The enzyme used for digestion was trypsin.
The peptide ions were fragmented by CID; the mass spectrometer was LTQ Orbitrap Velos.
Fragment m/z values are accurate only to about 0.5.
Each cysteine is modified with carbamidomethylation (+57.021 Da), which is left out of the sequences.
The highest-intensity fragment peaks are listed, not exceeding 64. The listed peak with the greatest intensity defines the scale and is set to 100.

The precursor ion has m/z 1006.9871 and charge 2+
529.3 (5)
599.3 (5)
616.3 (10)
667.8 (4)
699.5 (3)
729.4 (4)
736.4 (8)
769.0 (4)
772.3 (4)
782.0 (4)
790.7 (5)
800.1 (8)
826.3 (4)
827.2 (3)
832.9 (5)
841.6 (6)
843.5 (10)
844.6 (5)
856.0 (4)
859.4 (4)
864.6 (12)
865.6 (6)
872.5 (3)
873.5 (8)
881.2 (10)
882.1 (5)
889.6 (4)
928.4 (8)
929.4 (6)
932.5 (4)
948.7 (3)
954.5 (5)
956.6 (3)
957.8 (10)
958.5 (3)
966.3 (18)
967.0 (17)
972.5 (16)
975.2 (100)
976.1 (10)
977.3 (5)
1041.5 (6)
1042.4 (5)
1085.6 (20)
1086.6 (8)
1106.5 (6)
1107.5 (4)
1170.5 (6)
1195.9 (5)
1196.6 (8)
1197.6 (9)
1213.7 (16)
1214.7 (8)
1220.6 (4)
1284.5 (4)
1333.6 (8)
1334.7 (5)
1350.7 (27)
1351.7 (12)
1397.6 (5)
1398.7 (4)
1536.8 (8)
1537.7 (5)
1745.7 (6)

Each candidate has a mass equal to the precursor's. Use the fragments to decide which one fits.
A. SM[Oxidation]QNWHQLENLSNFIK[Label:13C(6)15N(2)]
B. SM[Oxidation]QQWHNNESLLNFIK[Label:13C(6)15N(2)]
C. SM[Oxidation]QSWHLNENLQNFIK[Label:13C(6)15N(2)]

Selected: A, SM[Oxidation]QNWHQLENLSNFIK[Label:13C(6)15N(2)]. Matched b and y fragment ions: 21 for A, 9 for B and 7 for C.

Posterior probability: 0.90
Fragment annotation:
mz,ion
529.3,y4
616.3,y5
729.4,y6
843.5,y7
972.5,y8
1085.6,y9
1213.7,y10
1350.7,y11
1536.8,y12
769.0,y12++
928.4,b7
1041.5,b8
1170.5,b9
1284.5,b10
1397.6,b11
1745.7,b14
599.3,y5-NH3
1196.6,y10-NH3
1333.6,y11-NH3
881.2,y14-H2O++
772.3,a6
844.6,y7 isotope
929.4,b7 isotope
1042.4,b8 isotope
1086.6,y9 isotope
1214.7,y10 isotope
1334.7,y11-NH3 isotope
1351.7,y11 isotope
1398.7,b11 isotope
1537.7,y12 isotope